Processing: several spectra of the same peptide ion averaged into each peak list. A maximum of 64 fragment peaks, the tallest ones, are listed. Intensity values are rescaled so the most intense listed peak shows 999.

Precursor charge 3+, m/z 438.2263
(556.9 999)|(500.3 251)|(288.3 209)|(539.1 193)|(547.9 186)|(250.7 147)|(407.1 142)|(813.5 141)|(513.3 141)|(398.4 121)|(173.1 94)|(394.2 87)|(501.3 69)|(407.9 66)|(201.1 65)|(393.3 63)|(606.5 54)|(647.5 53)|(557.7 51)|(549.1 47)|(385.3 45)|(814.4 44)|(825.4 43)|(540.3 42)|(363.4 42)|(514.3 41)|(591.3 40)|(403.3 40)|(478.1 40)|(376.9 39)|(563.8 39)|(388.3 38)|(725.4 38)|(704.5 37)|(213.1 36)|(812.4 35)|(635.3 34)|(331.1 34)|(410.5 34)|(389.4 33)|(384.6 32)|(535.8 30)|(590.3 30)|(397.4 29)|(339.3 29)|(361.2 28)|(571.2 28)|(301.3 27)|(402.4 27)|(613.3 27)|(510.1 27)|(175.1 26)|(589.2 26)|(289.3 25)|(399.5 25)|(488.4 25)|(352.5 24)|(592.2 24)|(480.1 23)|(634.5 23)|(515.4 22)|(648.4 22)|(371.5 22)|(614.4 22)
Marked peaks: y1 +R (175.1) | y2 +I (288.3) | y3 +D (403.3) | y4 +P (500.3) | y4^2 (250.7) | y7 +PGA (725.4) | y8 +S (812.4) | y10^2 +YH (556.9) | b2 +TV (201.1) | b8 (813.5) | b10^2 +PD (513.3) | y10-18^2 (547.9) | a2 (173.1) | b8-18^2 or y8-17^2 (398.4) | y8^2 or b8^2 (407.1) | b8 iso1 (814.4)
Plausible peptides:
1) TVYHSPGAPDIR	0.99
Modifications: none; Molecular formula: C58H89N17O18; Calculated monoisotopic mass: 1311.6571 Da; Intensity explained: 59%; Backbone bonds with an ion: 7 of 11; From protein: Sensor histidine kinase CusS (cusS, P77485); Protein's organism: Escherichia coli; Residues the ladder does not order: T1-V2, Y3-H4, P6-A8

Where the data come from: Species: Escherichia coli. Acquired with CID fragmentation. Fragment tolerance: 0.5 m/z.